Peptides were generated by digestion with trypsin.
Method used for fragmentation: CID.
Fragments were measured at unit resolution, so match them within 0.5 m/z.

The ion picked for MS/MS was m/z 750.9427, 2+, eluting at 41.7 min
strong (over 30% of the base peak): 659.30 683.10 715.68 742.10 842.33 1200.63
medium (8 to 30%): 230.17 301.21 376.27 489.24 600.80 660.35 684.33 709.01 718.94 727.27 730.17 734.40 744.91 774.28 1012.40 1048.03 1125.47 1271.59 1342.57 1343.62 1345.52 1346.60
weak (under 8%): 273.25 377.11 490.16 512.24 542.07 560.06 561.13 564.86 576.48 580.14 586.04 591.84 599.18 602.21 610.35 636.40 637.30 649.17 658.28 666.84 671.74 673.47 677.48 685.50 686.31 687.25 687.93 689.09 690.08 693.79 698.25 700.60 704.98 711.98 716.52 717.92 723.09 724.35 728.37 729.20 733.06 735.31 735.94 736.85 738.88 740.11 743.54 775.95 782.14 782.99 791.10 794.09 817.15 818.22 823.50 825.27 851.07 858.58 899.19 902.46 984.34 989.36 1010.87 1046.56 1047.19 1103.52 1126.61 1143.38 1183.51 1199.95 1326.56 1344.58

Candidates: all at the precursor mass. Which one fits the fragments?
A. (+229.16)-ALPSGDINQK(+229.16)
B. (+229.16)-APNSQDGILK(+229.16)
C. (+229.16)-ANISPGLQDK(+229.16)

Answer: B ((+229.16)-APNSQDGILK(+229.16)).

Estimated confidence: 99%
Assigned peaks: 273.25 a1, 301.21 b1, 376.27 y1, 377.11 y1 M+1, 489.24 y2, 490.16 y2 M+1, 512.24 b3, 599.18 b4, 600.80 y9++, 602.21 y3, 659.30 y4, 660.35 y4 M+1, 727.27 b5, 728.37 b5 M+1, 742.10 precursor-H2O++, 774.28 y5, 825.27 b6-NH3, 842.33 b6, 899.19 b7, 902.46 y6, 989.36 y7, 1012.40 b8, 1103.52 y8, 1125.47 b9, 1126.61 b9 M+1, 1183.51 y9-NH3, 1200.63 y9